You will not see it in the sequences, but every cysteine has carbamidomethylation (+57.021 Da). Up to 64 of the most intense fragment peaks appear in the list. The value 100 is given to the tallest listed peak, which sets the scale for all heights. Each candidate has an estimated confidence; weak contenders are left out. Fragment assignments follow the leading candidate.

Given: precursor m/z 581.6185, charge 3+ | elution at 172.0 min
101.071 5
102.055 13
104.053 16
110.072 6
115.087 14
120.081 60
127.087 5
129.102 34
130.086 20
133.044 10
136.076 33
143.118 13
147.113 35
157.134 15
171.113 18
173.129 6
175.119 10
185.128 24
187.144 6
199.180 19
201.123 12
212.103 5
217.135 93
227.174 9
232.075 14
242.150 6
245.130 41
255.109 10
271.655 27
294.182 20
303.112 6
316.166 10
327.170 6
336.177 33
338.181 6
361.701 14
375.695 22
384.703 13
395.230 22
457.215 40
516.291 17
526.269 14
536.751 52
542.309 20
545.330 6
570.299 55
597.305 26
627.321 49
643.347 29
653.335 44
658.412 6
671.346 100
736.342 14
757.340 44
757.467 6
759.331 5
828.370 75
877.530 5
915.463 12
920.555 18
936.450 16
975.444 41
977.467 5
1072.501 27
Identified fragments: b(6) 671.346, int PF-CO 217.135, y(7) 828.370, imm F 120.081, b(5) 570.299, y(9)++ 536.751, b(6)-H2O 653.335, y(6) 757.340, int PF 245.130, y(8) 975.444, b(4) 457.215, y(1) 147.113, y(1)-H2O 129.102, b(6)++ 336.177, a(6) 643.347, y(9) 1072.501, y(5) 597.305, b(7)-H2O++ 375.695, y(3) 395.230, y(2) 294.182, y(1)-NH3 130.086, int GL 171.113, imm M 104.053, y(4) 526.269, int AC 232.075, int GL-CO 143.118, b(7)++ 384.703, b(8) 915.463, imm C(cam) 133.044, int PFA 316.166, b(2)-NH3 255.109, int ACA 303.112, b(6)-H2O++ 327.170, imm Q 101.071
Plausible peptides: {"DRQGLTPFACAMTFK": 0.99}
Modified residues: only the fixed ones | Elemental formula: C76H119N21O22S2 | Monoisotopic mass: 1741.8280 Da | Error: +3.3 ppm | Explained intensity: 73% | Cleavages seen: 11 of 14 | From protein: Rabankyrin-5 (ANKFY1, Q9P2R3) | Position in protein: 834-848 | Protein's organism: Homo sapiens | Observed mass: 1741.834 Da | Order not shown by the fragments: D1-G4

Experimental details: Taxonomy: Homo sapiens. Sample details: material: cell line; strain: TOV112DR. Protease used: trypsin. Fragmentation type: HCD.